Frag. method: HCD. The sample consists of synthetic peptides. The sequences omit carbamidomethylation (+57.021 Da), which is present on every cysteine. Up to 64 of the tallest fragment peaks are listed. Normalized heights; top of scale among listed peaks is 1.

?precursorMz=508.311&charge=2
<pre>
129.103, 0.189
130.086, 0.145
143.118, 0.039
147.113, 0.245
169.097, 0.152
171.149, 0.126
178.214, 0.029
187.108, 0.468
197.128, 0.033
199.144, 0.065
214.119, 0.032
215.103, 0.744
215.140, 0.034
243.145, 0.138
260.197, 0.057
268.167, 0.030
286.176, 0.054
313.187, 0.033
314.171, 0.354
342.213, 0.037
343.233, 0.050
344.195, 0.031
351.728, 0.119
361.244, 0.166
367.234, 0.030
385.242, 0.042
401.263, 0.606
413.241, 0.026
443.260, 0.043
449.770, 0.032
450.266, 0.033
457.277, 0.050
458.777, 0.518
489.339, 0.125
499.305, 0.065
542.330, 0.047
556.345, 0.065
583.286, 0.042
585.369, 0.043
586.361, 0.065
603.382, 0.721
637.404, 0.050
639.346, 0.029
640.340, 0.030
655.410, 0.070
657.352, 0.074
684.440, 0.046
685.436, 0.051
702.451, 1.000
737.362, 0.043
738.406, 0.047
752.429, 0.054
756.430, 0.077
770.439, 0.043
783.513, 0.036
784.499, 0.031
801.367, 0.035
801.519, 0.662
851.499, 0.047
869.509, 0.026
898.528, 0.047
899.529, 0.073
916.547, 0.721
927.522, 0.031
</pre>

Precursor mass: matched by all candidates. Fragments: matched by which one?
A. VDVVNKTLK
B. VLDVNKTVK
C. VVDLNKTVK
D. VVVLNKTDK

A: VDVVNKTLK. Matching the b and y ions to the spectrum gives 16 for A, 5 for B, 9 for C and 5 for D.

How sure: firm
Peak assignments: 702.451: y6 | 215.103: b2 | 603.382: y5 | 916.547: y8 | 801.519: y7 | 401.263: y7++ | 458.777: y8++ | 187.108: a2 | 314.171: b3 | 147.113: y1 | 129.103: y1-H2O | 361.244: y3 | 130.086: y1-NH3 | 243.145: internal-NK | 171.149: internal-VV-CO | 489.339: y4 | 351.728: y6++ | 756.430: b7 | 199.144: internal-VV | 586.361: y5-NH3 | 499.305: prec-H2O++ | 260.197: y2 | 286.176: a3 | 343.233: y3-H2O | 457.277: internal-NKTL | 851.499: b8-H2O | 898.528: y8-H2O | 684.440: y6-H2O | 585.369: y5-H2O | 443.260: internal-VNKT | 385.242: a4 | 342.213: internal-VNK | 783.513: y7-H2O | 215.140: internal-TL | 450.266: y8-NH3++ | 197.128: internal-TL-H2O | 313.187: internal-VVN | 449.770: y8-H2O++ | 214.119: internal-VN | 344.195: internal-NKT | 784.499: y7-NH3 | 869.509: b8 | 413.241: b4